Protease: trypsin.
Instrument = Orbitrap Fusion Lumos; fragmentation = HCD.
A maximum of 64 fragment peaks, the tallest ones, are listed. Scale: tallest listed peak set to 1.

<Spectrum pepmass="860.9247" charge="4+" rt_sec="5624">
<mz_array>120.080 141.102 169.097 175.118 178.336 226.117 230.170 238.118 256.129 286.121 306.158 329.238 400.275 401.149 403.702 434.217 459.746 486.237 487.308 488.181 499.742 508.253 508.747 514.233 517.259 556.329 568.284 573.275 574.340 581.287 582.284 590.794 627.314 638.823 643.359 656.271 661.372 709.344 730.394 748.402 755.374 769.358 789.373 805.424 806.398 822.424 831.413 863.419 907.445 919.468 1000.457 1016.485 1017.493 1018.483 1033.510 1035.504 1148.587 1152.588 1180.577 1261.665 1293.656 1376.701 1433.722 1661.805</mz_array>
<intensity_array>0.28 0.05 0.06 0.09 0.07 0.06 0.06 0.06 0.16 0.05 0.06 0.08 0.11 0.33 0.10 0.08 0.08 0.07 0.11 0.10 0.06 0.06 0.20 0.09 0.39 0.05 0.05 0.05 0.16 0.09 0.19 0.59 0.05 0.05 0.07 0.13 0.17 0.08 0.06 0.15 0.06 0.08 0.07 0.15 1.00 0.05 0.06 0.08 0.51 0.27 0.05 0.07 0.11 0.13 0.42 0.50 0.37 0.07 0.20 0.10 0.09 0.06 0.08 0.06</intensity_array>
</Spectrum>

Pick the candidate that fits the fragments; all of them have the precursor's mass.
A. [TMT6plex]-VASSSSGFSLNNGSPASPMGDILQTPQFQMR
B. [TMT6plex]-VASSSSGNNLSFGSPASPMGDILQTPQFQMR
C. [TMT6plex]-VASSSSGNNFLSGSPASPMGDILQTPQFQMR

Answer: C
b and y ions matched: 23 for A, 24 for B and 26 for C.

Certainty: 0.99
Labelled peaks: 120.080 [F immonium], 141.102 [int. PA-CO], 169.097 [int. PA], 175.118 [y1], 226.117 [int. PQ], 230.170 [intact tag], 238.118 [int. SPA-H2O], 256.129 [int. SPA], 286.121 [int. PMG], 306.158 [y2], 329.238 [b1], 400.275 [b2], 401.149 [int. PMGD], 403.702 [y6++], 434.217 [y3], 487.308 [b3], 514.233 [int. PMGDI], 556.329 [b4-H2O], 574.340 [b4], 581.287 [y4], 627.314 [int. PMGDIL], 643.359 [b5-H2O], 661.372 [b5], 709.344 [y5], 730.394 [b6-H2O], 748.402 [b6], 789.373 [y6-NH3], 805.424 [b7], 806.398 [y6], 831.413 [y14++], 907.445 [y7], 919.468 [b8], 1016.485 [b9-NH3], 1017.493 [y8-H2O], 1018.483 [y8-NH3], 1033.510 [b9], 1035.504 [y8], 1148.587 [y9], 1152.588 [a10], 1180.577 [b10], 1261.665 [y10], 1293.656 [b11], 1376.701 [y11], 1433.722 [y12], 1661.805 [y14]